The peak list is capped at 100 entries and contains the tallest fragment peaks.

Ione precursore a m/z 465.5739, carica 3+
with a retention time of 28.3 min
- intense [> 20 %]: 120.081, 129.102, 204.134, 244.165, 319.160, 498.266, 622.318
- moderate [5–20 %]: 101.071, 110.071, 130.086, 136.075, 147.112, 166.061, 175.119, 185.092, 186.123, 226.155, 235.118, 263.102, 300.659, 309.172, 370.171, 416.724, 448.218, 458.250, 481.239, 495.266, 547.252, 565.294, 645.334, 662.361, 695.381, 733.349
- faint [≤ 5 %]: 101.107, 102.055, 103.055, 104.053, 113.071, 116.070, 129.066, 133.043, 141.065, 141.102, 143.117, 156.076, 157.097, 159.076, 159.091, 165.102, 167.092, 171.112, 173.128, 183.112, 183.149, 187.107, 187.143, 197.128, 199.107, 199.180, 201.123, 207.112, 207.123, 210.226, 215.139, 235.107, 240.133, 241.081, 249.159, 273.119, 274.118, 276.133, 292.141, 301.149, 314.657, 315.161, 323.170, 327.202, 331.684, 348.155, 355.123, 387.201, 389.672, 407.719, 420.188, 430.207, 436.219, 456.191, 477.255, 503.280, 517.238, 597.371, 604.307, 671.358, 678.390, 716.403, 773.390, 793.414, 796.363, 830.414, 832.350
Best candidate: K[+14.0157]PSGNFQGVFDGK
Probability: 65%
Precursor neutral mass: 1393.700 Da
Annotated peaks: {"Imm-Q": 101.071, "Imm-K": 101.107, "Imm-F": 120.081, "y1-H2O": 129.102, "y1-NH3": 130.086, "y1": 147.112, "int(GV)": 157.097, "int(PS)": 185.092, "y2-H2O": 186.123, "y2-NH3": 187.107, "y2": 204.134, "int(FD-CO)": 235.107, "int(FD)": 263.102, "int(FQ)": 276.133, "y3-H2O": 301.149, "b6-NH3++": 314.657, "y3": 319.160, "b6++": 323.170, "b3": 327.202, "b7++": 387.201, "y4-H2O": 448.218, "b5-NH3": 481.239, "b5": 498.266, "y5": 565.294, "y6-H2O": 604.307, "y6": 622.318, "b6": 645.334, "y7-NH3": 733.349, "b7": 773.390, "b8": 830.414}

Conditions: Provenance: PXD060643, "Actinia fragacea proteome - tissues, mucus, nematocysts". Species sampled: Actinia fragacea. Sample conditions: extract: SDT buffer protein extract, trypsin digest. Proteolytic enzyme: trypsin. Recorded on Q Exactive HF.